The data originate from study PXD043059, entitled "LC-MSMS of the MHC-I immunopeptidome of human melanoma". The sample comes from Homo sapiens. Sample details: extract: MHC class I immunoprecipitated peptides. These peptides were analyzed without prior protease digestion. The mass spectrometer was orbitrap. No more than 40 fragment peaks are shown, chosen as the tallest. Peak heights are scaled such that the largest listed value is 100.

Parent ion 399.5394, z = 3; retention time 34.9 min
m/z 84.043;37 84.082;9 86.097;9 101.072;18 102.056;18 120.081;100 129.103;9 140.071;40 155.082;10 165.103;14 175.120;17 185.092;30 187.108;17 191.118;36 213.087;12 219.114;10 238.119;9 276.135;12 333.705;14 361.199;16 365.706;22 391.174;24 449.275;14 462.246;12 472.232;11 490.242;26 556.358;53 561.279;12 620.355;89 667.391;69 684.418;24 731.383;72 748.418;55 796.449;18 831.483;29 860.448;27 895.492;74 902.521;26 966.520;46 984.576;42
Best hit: ETAFQGM(+15.99)LRK
Posterior probability: 90%
PTMs: oxidation on M7
Formula: C51H85N15O16S
Mass error: -4.6 ppm
Share of listed intensity explained: 63%
From protein: Induced myeloid leukemia cell differentiation protein Mcl-1 (MCL1, Q07820)
Position in protein: 225-234
Taxon: Homo sapiens
Neutral mass: 1195.596 Da
Residues the ladder does not order: E1-T2, G6-K10
Annotation:
m/z 84.043;37 [Imm-E-H2O] 84.082;9 [Imm-K-NH3] 86.097;9 [Imm-L/I] 101.072;18 [Imm-Q] 102.056;18 [a1] 120.081;100 [Imm-F] 129.103;9 [y1-H2O] 140.071;40 [unknown] 155.082;10 [unknown] 165.103;14 [unknown] 175.120;17 [unknown] 185.092;30 [unknown] 187.108;17 [unknown] 191.118;36 [int AF-CO] 213.087;12 [b2-H2O] 219.114;10 [int AF] 238.119;9 [unknown] 276.135;12 [int FQ] 333.705;14 [unknown] 361.199;16 [unknown] 365.706;22 [unknown] 391.174;24 [unknown] 449.275;14 [unknown] 462.246;12 [unknown] 472.232;11 [unknown] 490.242;26 [unknown] 556.358;53 [y5-CH4SO] 561.279;12 [unknown] 620.355;89 [y5] 667.391;69 [unknown] 684.418;24 [y6-CH4SO] 731.383;72 [y6-NH3] 748.418;55 [y6] 796.449;18 [unknown] 831.483;29 [y7-CH4SO] 860.448;27 [unknown] 895.492;74 [y7] 902.521;26 [y8-CH4SO] 966.520;46 [y8] 984.576;42 [unknown]